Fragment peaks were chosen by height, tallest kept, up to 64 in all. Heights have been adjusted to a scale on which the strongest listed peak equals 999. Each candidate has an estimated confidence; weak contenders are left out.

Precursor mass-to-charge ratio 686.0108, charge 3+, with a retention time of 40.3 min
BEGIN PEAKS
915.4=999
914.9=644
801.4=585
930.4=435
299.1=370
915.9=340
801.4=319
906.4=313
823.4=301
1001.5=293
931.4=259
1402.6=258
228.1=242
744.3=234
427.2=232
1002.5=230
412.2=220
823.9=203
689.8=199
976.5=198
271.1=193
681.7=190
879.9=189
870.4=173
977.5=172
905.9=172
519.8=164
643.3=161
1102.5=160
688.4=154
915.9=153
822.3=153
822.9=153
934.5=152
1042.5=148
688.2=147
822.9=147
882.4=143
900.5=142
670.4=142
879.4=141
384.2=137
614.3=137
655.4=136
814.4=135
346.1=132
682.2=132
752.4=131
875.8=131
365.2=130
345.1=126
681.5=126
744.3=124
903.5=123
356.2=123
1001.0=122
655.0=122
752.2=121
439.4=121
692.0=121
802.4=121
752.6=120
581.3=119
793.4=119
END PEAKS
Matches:
* NLALK(gg)WNTAEGYESAFK (almost certain)
Modified residues: a diglycine remnant of ubiquitin on K5 | Elemental formula: C93H138N24O29 | Monoisotopic mass: 2055.0062 Da | Mass error: +2.1 ppm | Intensity explained: 44% | Protein: Beta-1,3-glucan synthase (GSL1, A0A1W7HIL7) | Measured neutral mass: 2055.011 Da | Residues whose order the peaks leave open: N1-L2, W6-N7, E13-S14, A15-K17
Assigned peaks: 228.1: b2, 271.1: a3, 299.1: b3, 365.2: y3, 384.2: a4, 412.2: b4, 581.3: y5, 744.3: y6, 801.4: y7, 802.4: y7 isotope, 823.4: y13 2+, 870.4: y14-H2O 2+, 879.9: y14 2+, 905.9: y15-H2O 2+, 915.4: y15 2+, 930.4: y8, 931.4: y8 isotope, 1001.5: y9, 1002.5: y9 isotope, 1102.5: y10, 1402.6: y12

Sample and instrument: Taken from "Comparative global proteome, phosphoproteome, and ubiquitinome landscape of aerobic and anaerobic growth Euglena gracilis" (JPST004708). The material is from Euglena gracilis. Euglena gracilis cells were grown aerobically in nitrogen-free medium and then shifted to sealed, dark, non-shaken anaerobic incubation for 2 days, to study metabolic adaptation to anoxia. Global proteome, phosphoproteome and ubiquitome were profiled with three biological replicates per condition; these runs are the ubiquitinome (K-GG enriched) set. Guanidine lysis, reduction/alkylation, methanol/chloroform precipitation, Trypsin/Lys-C digestion; K-epsilon-GG peptide immunoaffinity enrichment; nanoElute 2 LC with timsTOF HT, 60 min DDA, FragPipe search. Conditions of this sample: strain: NIES-48; material: cells; treatment: aerobic; medium: nitrogen-free modified Cramer-Myers medium pH 3.5; extract: K-epsilon-GG ubiquitin remnant peptide enrichment; method: timsTOF HT, 60 min gradient, DDA. Protein cleavage by trypsin. The fragment scans are low resolution (about ±0.5 m/z).